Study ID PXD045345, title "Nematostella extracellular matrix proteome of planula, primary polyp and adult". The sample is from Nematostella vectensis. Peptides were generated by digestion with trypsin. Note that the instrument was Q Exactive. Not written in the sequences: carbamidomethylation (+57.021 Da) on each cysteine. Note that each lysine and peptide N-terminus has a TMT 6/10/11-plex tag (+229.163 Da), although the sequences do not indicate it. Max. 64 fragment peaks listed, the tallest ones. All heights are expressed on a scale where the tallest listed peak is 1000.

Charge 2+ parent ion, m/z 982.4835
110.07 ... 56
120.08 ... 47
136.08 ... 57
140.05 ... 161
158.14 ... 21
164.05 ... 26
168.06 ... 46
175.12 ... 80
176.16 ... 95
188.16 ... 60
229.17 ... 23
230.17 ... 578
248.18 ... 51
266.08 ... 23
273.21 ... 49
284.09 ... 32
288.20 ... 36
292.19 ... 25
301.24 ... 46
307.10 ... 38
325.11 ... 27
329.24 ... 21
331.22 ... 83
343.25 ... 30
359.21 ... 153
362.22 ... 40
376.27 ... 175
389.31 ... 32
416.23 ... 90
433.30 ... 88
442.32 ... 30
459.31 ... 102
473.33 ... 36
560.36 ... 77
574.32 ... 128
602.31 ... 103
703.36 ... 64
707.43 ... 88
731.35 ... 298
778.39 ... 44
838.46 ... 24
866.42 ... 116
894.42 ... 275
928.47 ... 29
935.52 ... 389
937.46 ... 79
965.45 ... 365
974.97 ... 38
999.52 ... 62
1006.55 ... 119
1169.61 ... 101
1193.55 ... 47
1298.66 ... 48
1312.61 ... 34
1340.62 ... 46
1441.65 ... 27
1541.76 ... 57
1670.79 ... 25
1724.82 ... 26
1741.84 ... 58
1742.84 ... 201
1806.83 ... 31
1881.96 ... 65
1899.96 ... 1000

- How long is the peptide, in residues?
  The peptide is 12 residues long.

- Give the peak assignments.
  m/z 376.27: y1+ +K
m/z 999.52: y6+
m/z 359.21: b1+ +E
m/z 416.23: b2+ +G
m/z 602.31: b3+ +W
m/z 731.35: b4+ +E
m/z 894.42: b5+ +Y
m/z 965.45: b6+ +A
m/z 1193.55: b8+ +PM
m/z 1340.62: b9+ +F
m/z 1441.65: b10+ +T
m/z 459.31: y2-CH4SO+
m/z 560.36: y3-CH4SO+
m/z 707.43: y4-CH4SO+
m/z 838.46: y5-CH4SO+
m/z 935.52: y6-CH4SO+
m/z 1006.55: y7-CH4SO+
m/z 1169.61: y8-CH4SO+
m/z 1298.66: y9-CH4SO+
m/z 1541.76: y11-CH4SO+
m/z 331.22: a1+
m/z 574.32: a3+
m/z 703.36: a4+
m/z 866.42: a5+
m/z 937.46: a6+
m/z 1312.61: a9+
m/z 120.08: immonium F
m/z 136.08: immonium Y
m/z 230.17: cleaved tag

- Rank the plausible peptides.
  EGWEYAPMFTM[Oxidation]K
Probability: 0.99

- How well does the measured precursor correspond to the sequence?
  Calculated m/z 982.4885 implies an error of -5.1 ppm.

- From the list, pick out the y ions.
  y1 and y6.

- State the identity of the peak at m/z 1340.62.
  m/z 1340.62 corresponds to b9+, i.e. the first 9 residues (EGWEYAPMF), charge 1+.